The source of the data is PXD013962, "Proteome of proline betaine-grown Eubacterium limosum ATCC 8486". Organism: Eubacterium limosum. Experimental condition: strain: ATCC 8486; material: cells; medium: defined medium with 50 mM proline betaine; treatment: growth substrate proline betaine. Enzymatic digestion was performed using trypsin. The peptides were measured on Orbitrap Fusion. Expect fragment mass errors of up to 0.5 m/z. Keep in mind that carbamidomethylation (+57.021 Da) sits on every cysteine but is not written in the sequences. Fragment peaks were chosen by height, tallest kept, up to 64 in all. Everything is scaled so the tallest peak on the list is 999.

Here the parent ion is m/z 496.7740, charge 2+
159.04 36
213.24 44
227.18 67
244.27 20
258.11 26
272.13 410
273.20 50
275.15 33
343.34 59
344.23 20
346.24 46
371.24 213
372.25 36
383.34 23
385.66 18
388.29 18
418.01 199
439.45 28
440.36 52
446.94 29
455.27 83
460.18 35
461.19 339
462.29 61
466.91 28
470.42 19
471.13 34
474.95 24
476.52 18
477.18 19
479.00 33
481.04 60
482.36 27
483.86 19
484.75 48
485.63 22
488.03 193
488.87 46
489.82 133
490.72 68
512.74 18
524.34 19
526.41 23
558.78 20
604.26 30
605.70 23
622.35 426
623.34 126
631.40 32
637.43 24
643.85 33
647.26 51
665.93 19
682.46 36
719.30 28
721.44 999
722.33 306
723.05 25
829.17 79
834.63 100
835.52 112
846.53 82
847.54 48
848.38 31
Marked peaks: 275.15 = y2 +QK, 346.24 = y3 +A, 622.35 = y5 +EF, 721.44 = y6 +V, 834.63 = y7 +I, 418.01 = y7²⁺, 159.04 = b2 +TG, 272.13 = b3 +I, 371.24 = b4 +V, 647.26 = b6 +EF, 846.53 = b8 +AQ, 258.11 = y2-NH3, 604.26 = y5-H2O, 482.36 = b5-H2O, 488.03 = prec-H2O²⁺, 372.25 = b4 13C, 623.34 = y5 13C, 722.33 = y6 13C, 847.54 = b8 13C
Call: TGIVEFAQK, probability 99%
Molecular formula: C45H73N11O14
Precursor error: -0.4 ppm
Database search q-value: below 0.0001
Measured neutral mass: 991.533 Da
Order not shown by the fragments: T1-G2, E5-F6